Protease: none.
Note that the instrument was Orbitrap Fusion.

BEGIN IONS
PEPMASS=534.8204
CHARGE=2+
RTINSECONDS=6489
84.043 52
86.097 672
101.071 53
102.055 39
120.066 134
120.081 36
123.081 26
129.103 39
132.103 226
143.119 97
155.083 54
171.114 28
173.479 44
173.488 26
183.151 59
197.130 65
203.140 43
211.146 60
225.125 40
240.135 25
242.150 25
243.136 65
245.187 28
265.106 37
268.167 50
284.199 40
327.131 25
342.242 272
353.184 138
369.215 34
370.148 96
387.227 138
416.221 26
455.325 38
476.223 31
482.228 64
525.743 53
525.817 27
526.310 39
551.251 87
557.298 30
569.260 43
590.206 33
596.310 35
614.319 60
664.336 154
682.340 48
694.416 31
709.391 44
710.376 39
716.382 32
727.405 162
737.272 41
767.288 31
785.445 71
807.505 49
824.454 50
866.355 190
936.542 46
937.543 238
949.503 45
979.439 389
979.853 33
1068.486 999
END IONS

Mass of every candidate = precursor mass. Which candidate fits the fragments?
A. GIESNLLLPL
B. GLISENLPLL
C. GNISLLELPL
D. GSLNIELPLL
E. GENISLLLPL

(B)

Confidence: secure, 99%
What each peak is: Imm-L/I 86.097, Imm-E 102.055, y1 132.103, a2 143.119, b2 171.114, y2 245.187, b3 284.199, y3 342.242, y4 455.325, prec-H2O++ 525.817, prec-NH3++ 526.310, b6-H2O 596.310, b6 614.319, b7-H2O 709.391, b7-NH3 710.376, b7 727.405, y7 785.445, b8 824.454, b9 937.543